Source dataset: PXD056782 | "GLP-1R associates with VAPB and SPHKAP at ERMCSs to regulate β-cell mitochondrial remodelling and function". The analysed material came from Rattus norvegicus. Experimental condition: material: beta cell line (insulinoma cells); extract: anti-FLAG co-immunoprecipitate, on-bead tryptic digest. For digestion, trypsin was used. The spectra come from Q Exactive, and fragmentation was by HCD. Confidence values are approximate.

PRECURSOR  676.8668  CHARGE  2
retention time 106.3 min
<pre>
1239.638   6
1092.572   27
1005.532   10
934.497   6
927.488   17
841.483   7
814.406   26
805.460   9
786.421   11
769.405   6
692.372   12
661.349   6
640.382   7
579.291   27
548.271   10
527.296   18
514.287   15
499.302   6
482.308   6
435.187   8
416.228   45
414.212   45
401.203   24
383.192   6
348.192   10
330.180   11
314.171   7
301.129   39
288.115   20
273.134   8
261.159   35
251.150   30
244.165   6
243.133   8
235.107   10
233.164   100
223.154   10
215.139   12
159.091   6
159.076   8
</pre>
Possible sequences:
1) IFSAEIIYHLF, probability 99%
Modifications: none | Molecular formula: C68H97N13O16 | Precursor mass error: +1.1 ppm | Bond coverage: 8 of 10 | Precursor neutral mass: 1351.719 Da | Specificity: one end was not made by the enzyme | Order not fixed by the main ion series: H9-F11
Fragment assignments: 416.228: y3, 579.291: y4, 692.372: y5, 805.460: y6, 934.497: y7, 1005.532: y8, 1092.572: y9, 1239.638: y10, 261.159: b2, 348.192: b3, 548.271: b5, 661.349: b6, 330.180: b3-H2O, 233.164: a2, 159.076: internal-SA, 215.139: internal-EI-CO, 223.154: internal-HL-CO, 235.107: internal-FS, 243.133: internal-EI, 251.150: internal-HL, 273.134: internal-YH-CO, 301.129: internal-YH, 314.171: internal-AEI, 401.203: internal-SAEI, 414.212: internal-IYH, 435.187: internal-FSAE, 527.296: internal-IIYH